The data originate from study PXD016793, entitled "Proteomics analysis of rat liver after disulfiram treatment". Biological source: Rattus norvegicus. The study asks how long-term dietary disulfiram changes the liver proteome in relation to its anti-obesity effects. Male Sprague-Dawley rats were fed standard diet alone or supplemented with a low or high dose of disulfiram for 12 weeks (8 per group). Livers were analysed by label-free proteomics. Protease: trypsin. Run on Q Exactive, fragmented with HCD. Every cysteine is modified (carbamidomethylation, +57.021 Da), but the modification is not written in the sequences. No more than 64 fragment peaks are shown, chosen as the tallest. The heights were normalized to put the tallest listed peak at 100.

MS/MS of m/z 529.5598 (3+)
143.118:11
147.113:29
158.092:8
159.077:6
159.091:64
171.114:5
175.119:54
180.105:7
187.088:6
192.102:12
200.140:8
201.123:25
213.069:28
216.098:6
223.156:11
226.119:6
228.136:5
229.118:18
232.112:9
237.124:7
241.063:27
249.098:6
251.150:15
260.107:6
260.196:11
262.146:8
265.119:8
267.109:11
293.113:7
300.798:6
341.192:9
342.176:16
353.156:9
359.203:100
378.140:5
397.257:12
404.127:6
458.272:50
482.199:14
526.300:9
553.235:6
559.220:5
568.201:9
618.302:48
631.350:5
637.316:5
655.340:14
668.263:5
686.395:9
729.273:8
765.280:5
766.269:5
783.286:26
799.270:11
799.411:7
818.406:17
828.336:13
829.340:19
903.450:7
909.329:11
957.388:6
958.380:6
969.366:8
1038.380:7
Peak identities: 175.119 -> y1; 359.203 -> y3; 180.105 -> y3^2; 458.272 -> y4; 618.302 -> y5; 216.098 -> b2; 353.156 -> b3; 482.199 -> b4; 553.235 -> b5; 668.263 -> b6; 783.286 -> b7; 969.366 -> b8; 158.092 -> y1-17; 341.192 -> y3-18; 342.176 -> y3-17; 765.280 -> b7-18; 766.269 -> b7-17; 232.112 -> internal CV-28; 249.098 -> internal HE-18; 260.107 -> internal CV; 267.109 -> internal HE; 159.091 -> immonium W
Best match: TNHEADDWCVPSR
Estimated confidence: almost certain, 99%
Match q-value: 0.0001 | From protein: [Pyruvate dehydrogenase (acetyl-transferring)] kinase isozyme 1, mitochondrial (Pdk1, Q63065) | Organism: Rattus norvegicus | Precursor neutral mass: 1585.658 Da